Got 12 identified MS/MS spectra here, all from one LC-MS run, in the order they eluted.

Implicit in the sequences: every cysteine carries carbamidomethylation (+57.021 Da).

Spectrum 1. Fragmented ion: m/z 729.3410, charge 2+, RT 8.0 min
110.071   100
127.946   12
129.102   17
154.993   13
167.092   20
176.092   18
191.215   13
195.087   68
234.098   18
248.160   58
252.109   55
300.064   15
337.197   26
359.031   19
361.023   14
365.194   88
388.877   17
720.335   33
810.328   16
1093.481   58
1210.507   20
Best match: HGGLPCSGSNKDTK
ID confidence: 90%
Mass error: -3.7 ppm | Explained intensity: 81% | Bond coverage: 4 of 13 | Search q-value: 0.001
Explained peaks:
mz,ion
110.071,imm H
129.102,y1-H2O
167.092,a2
195.087,b2
234.098,b3-H2O
248.160,y2
252.109,b3
337.197,a4
365.194,b4
720.335,prec-H2O 2+
1093.481,y10
1210.507,b12

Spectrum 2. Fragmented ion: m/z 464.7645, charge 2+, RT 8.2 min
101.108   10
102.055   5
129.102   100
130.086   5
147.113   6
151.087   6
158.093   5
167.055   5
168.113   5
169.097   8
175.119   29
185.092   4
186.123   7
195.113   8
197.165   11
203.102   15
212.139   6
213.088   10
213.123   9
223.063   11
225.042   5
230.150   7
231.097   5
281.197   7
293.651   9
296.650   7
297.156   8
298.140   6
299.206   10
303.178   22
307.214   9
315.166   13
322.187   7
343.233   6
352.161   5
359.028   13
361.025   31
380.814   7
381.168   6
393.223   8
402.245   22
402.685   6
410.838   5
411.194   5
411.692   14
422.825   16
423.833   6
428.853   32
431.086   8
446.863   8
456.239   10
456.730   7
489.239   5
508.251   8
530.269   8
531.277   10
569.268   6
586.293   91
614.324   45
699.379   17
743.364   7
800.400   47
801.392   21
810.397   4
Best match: KTIPGEQR
ID confidence: 99%
Mass error: +0.7 ppm | Explained intensity: 26% | Bond coverage: 5 of 7 | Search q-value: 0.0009
Explained peaks:
mz,ion
101.108,a1
102.055,imm E
158.093,y1-NH3
175.119,y1
212.139,b2-H2O
213.123,b2-NH3
230.150,b2
293.651,y5 2+
303.178,y2
343.233,b3
489.239,y4
569.268,y5-NH3
586.293,y5
699.379,y6
Likely co-fragmented peptide: KGEPDVQR (2+), giving b2 186.123, b3 315.166, y3 402.245, y5 614.324, y6 743.364

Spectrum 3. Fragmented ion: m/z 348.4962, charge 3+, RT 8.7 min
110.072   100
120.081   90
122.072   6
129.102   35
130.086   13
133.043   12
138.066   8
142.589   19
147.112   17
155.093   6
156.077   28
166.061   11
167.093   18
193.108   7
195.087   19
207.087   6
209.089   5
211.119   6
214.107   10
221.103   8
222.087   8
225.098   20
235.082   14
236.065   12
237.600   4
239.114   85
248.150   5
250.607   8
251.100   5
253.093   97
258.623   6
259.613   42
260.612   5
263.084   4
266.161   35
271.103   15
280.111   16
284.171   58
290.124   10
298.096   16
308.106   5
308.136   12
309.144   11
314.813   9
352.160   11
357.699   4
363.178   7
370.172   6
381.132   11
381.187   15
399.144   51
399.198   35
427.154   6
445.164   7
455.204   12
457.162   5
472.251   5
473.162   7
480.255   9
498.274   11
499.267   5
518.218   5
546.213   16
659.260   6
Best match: THCFVDHK
ID confidence: 99%
Mass error: +1.3 ppm | Explained intensity: 69% | Bond coverage: 7 of 7 | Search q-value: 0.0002
Explained peaks:
mz,ion
110.072,imm H
120.081,imm F
129.102,y1-H2O
130.086,y1-NH3
133.043,imm C(cam)
142.589,y2 2+
147.112,y1
211.119,a2
221.103,b2-H2O
225.098,internal DH-CO
239.114,b2
253.093,internal DH
266.161,y2-H2O
280.111,internal CF-CO
284.171,y2
298.096,internal HC
308.106,internal CF
314.813,y7 3+
352.160,internal VDH
381.132,b3-H2O
381.187,y3-H2O
399.144,b3
399.198,y3
445.164,internal HCF
480.255,y4-H2O
518.218,a4
546.213,b4

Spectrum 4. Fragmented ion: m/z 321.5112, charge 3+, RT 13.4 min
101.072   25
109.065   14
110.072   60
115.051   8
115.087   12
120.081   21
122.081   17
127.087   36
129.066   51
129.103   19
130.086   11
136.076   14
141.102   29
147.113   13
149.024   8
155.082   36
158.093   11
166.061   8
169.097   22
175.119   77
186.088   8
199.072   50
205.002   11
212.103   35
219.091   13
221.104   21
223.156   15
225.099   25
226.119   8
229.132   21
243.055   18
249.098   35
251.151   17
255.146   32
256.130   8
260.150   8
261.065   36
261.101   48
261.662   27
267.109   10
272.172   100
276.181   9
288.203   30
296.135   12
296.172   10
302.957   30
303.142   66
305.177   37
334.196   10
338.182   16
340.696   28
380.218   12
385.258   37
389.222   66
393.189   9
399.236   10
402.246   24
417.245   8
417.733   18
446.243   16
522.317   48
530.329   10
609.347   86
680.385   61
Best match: AGGPASHIPR
ID confidence: 99%
Mass error: +2.5 ppm | Explained intensity: 64% | Bond coverage: 9 of 9 | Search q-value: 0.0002
Explained peaks:
mz,ion
101.072,a2
110.072,imm H
115.051,internal GG
127.087,internal GP-CO
129.066,b2
141.102,internal PA-CO
155.082,internal GP
158.093,a3
169.097,internal PA
175.119,y1
186.088,b3
212.103,internal GGP
223.156,internal HI-CO
225.099,internal SH
226.119,internal GPA
251.151,internal HI
255.146,y2-NH3
256.130,internal PAS
261.662,y4 2+
272.172,y2
296.135,internal ASH
296.172,y5-H2O 2+
305.177,y5 2+
338.182,internal SHI
340.696,y6 2+
380.218,y7-H2O 2+
385.258,y3
389.222,y7 2+
393.189,internal PASH
417.733,y8 2+
446.243,y9 2+
522.317,y4
609.347,y5
680.385,y6

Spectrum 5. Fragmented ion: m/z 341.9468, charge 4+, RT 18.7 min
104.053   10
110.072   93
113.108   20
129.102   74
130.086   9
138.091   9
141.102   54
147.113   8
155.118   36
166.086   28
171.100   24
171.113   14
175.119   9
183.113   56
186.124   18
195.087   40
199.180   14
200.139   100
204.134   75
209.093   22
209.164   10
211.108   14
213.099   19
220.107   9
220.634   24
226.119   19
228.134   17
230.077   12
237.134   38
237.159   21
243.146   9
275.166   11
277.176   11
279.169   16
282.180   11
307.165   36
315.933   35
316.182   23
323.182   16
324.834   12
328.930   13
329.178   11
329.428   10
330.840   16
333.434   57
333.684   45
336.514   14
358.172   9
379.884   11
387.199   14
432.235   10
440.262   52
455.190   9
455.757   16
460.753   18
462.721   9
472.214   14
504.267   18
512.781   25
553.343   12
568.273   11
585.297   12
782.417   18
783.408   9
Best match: NLLNKDNIVHGK
ID confidence: 99%
Mass error: +0.7 ppm | Explained intensity: 44% | Bond coverage: 9 of 11 | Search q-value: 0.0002
Explained peaks:
mz,ion
110.072,imm H
129.102,y1-H2O
130.086,y1-NH3
147.113,y1
171.100,y3 2+
186.124,y2-H2O
200.139,a2
204.134,y2
211.108,b2-NH3
220.634,y4 2+
228.134,b2
277.176,y5 2+
323.182,y3-H2O
358.172,internal NKD
379.884,y10 3+
440.262,y4
455.757,y8 2+
472.214,internal NKDN
504.267,y9-NH3 2+
512.781,y9 2+
553.343,y5
782.417,y7

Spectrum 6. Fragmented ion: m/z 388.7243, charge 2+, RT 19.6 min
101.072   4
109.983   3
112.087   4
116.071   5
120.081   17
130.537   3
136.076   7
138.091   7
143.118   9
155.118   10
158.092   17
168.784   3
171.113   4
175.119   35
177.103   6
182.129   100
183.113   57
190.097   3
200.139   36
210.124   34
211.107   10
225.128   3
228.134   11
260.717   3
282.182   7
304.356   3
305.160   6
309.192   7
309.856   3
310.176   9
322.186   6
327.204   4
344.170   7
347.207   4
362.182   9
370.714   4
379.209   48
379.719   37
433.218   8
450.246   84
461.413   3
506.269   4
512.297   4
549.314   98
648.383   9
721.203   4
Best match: QVVAGFR
ID confidence: 99%
Mass error: -0.0 ppm | Explained intensity: 67% | Bond coverage: 6 of 6 | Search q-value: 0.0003
Explained peaks:
mz,ion
101.072,a1
112.087,imm R-NH3
120.081,imm F
143.118,internal VA-CO
158.092,y1-NH3
171.113,internal VA
175.119,y1
200.139,a2
210.124,b2-H2O
211.107,b2-NH3
228.134,b2
305.160,y2-NH3
309.192,b3-H2O
310.176,b3-NH3
322.186,y2
327.204,b3
362.182,y3-NH3
379.209,y3
379.719,prec-H2O 2+
433.218,y4-NH3
450.246,y4
549.314,y5
648.383,y6

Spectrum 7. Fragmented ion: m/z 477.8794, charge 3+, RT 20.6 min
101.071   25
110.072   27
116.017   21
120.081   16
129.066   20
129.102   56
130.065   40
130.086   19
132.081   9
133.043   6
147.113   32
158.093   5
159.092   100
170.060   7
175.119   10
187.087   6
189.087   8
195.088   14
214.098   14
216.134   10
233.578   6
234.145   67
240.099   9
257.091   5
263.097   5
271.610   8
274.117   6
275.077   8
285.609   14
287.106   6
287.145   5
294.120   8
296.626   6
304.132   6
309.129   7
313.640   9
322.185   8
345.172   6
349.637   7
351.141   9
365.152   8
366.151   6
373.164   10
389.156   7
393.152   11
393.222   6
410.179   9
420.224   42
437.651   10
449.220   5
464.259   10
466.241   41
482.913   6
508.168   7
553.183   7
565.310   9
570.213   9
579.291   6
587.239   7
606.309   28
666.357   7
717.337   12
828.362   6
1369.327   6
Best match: NGHTCQQWWSK
ID confidence: 99%
Mass error: +1.0 ppm | Explained intensity: 57% | Bond coverage: 8 of 10 | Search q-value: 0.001
Explained peaks:
mz,ion
101.071,imm Q
110.072,imm H
129.102,y1-H2O
130.086,y1-NH3
133.043,imm C(cam)
147.113,y1
159.092,imm W
195.088,internal GH
216.134,y2-H2O
234.145,y2
274.117,internal WS
285.609,b5 2+
309.129,b3
345.172,internal WW-CO
349.637,b6 2+
373.164,internal WW
393.152,b4-NH3
410.179,b4
420.224,y3
553.183,b5-NH3
570.213,b5
606.309,y4
717.337,y5-NH3

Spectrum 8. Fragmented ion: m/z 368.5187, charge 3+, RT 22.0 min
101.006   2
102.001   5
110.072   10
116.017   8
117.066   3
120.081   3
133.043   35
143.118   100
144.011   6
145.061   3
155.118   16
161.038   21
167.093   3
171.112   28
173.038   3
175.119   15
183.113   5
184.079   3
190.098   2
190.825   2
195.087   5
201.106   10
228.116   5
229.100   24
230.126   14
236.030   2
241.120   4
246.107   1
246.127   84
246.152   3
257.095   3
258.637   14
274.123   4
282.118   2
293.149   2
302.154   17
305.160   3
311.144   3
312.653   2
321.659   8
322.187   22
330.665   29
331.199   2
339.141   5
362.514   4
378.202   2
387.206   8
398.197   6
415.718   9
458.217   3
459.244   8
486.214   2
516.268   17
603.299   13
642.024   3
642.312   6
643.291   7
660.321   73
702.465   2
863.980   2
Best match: CLGLGSGHFR
ID confidence: 99%
Mass error: +0.1 ppm | Explained intensity: 79% | Bond coverage: 8 of 9 | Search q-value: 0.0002
Explained peaks:
mz,ion
110.072,imm H
117.066,internal GS-CO
120.081,imm F
133.043,a1
143.118,internal LG-CO
145.061,internal GS
167.093,internal GH-CO
171.112,internal LG
175.119,y1
195.087,internal GH
230.126,y3 2+
246.127,a2
258.637,y4 2+
274.123,b2
282.118,internal SGH
293.149,y5-H2O 2+
302.154,y5 2+
305.160,y2-NH3
321.659,y6-H2O 2+
322.187,y2
330.665,y6 2+
339.141,internal GSGH
362.514,prec-H2O 3+
378.202,y7-H2O 2+
387.206,y7 2+
415.718,y8 2+
459.244,y3
516.268,y4
603.299,y5
642.312,y6-H2O
643.291,y6-NH3
660.321,y6

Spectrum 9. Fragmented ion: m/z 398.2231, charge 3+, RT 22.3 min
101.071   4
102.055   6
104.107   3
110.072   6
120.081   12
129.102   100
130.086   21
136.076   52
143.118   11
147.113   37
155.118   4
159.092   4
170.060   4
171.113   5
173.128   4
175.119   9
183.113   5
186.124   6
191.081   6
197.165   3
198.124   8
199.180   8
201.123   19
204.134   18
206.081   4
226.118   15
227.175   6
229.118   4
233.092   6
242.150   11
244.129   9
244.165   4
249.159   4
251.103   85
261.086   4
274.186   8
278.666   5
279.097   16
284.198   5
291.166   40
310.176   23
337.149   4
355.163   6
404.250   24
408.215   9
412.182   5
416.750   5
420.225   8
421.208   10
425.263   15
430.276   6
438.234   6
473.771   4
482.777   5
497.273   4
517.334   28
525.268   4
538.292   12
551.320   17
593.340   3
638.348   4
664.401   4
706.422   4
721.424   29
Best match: VEDKGLLQYK
ID confidence: 99%
Mass error: -2.1 ppm | Explained intensity: 47% | Bond coverage: 8 of 9 | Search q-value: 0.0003
Explained peaks:
mz,ion
101.071,imm Q
102.055,imm E
129.102,y1-H2O
130.086,y1-NH3
136.076,imm Y
147.113,y1
201.123,a2
229.118,b2
284.198,internal GLL
310.176,y2
416.750,y7-NH3 2+
420.225,y3-H2O
421.208,y3-NH3
425.263,y7 2+
438.234,y3
473.771,y8-H2O 2+
482.777,y8 2+
538.292,y9-H2O 2+
551.320,y4
664.401,y5
721.424,y6

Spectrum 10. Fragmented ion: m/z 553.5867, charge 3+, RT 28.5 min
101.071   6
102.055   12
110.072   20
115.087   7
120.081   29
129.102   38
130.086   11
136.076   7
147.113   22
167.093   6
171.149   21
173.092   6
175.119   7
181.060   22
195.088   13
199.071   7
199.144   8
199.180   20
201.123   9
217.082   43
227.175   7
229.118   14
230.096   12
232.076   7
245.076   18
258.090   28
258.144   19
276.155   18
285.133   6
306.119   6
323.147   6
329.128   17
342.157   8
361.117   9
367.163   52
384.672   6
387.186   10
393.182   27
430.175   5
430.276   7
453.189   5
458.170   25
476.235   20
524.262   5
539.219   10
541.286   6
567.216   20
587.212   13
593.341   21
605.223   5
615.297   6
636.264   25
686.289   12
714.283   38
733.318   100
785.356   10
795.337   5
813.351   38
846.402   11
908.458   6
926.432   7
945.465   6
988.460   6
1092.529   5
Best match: DEQGHFVLPCAEEK
ID confidence: 99%
Mass error: -1.4 ppm | Explained intensity: 76% | Bond coverage: 10 of 13 | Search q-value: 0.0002
Explained peaks:
mz,ion
101.071,imm Q
102.055,imm E
110.072,imm H
120.081,imm F
129.102,y1-H2O
130.086,y1-NH3
147.113,y1
167.093,internal GH-CO
195.088,internal GH
217.082,a2
230.096,internal PC-CO
232.076,internal CA
245.076,b2
258.090,internal PC
258.144,y2-H2O
276.155,y2
285.133,internal HF
323.147,internal QGH
329.128,internal PCA
342.157,internal GHF
361.117,internal CAE
367.163,y6 2+
387.186,y3-H2O
458.170,internal PCAE
476.235,y4
539.219,a5
567.216,b5
587.212,internal PCAEE
615.297,y10 2+
636.264,y5
686.289,a6
714.283,b6
733.318,y6
785.356,a7
795.337,b7-H2O
813.351,b7
846.402,y7
926.432,b8
945.465,y8
1092.529,y9

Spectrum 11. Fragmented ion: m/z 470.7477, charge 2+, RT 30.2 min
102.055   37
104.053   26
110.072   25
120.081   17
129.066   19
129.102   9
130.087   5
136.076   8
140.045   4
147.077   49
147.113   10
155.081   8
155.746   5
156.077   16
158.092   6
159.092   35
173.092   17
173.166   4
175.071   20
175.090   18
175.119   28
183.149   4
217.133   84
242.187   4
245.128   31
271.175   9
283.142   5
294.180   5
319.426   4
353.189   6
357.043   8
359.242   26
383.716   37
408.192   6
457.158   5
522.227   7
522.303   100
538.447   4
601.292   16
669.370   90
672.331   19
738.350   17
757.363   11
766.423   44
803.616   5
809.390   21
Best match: SSPFYALR
ID confidence: 99%
Mass error: -0.6 ppm | Explained intensity: 59% | Bond coverage: 5 of 7 | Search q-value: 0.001
Explained peaks:
mz,ion
120.081,imm F
136.076,imm Y
147.077,a2
158.092,y1-NH3
175.071,b2
175.119,y1
217.133,internal PF-CO
245.128,internal PF
271.175,y2-NH3
359.242,y3
383.716,y6 2+
408.192,internal PFY
522.303,y4
669.370,y5
766.423,y6

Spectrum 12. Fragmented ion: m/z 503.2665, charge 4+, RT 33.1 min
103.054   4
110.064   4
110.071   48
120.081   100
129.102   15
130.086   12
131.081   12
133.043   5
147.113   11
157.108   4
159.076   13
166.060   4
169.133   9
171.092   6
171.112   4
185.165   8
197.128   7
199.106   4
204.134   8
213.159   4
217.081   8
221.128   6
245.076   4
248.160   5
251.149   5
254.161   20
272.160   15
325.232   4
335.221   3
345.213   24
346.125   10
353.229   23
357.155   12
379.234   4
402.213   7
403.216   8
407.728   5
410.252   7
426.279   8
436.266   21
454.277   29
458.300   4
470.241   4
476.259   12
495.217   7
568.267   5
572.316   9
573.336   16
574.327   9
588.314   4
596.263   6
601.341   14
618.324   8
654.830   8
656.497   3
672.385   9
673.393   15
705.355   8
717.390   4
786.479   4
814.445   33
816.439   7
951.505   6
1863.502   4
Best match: RPVTFTDEIHPVCLPTK
ID confidence: 99%
Mass error: -1.8 ppm | Explained intensity: 70% | Bond coverage: 13 of 16 | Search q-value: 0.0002
Explained peaks:
mz,ion
110.071,imm H
120.081,imm F
129.102,y1-H2O
130.086,y1-NH3
133.043,imm C(cam)
147.113,y1
169.133,internal PV-CO
171.112,internal PT-CO
197.128,internal PV
199.106,internal PT
217.081,internal TD
245.076,internal DE
248.160,y2
251.149,internal IH
254.161,b2
325.232,a3
335.221,b3-H2O
345.213,y3
346.125,internal TDE
353.229,b3
407.728,y7 2+
426.279,a4
436.266,b4-H2O
454.277,b4
458.300,y4
470.241,internal PVCL
476.259,y8 2+
495.217,internal DEIH
588.314,b15 3+
601.341,b5
618.324,y5
654.830,y11 2+
705.355,y12 2+
717.390,y6
814.445,y7
951.505,y8

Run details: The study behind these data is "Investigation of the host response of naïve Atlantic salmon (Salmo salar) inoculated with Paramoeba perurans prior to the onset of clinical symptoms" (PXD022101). Source organism: Salmo salar. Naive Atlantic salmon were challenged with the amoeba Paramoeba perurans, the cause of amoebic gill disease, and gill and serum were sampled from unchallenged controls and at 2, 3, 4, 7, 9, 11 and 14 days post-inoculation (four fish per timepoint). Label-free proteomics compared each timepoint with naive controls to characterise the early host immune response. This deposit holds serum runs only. Recorded for this sample: material: blood serum. Digested with trypsin. Acquisition details: instrument Q Exactive, fragmentation HCD.